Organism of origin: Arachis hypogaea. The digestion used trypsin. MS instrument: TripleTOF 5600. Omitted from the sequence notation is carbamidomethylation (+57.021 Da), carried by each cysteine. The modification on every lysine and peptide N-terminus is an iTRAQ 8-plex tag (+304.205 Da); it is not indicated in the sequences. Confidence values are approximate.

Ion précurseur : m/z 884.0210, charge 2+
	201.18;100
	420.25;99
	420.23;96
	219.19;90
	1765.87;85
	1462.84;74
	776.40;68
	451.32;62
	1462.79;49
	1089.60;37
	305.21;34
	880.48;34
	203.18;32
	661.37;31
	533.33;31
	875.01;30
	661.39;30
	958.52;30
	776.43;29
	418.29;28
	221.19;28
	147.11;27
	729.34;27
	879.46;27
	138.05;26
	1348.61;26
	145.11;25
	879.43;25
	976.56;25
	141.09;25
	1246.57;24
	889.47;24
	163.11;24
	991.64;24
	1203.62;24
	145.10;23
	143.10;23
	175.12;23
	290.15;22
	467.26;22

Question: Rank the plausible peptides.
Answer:
* DIQDLSLNLK (0.95)

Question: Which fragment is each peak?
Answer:
305.21 cleaved tag
451.32 y1
533.33 b2
661.39 b3
776.40 b4
875.01 parent-H2O 2+
958.52 b6-H2O
991.64 y6
1089.60 b7

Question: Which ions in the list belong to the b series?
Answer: b2, b3, b4 and b7.

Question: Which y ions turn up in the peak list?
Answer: y1 and y6.

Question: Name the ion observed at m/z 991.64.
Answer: At m/z 991.64 the ion is y6, which denotes the last 6 residues (LSLNLK), charge 1+.

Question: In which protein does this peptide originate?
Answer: Sucrose-phosphate synthase (Ahy_A01g001265, A0A445EMT6), residues 695 to 704; number of other genes with the same peptide: 1.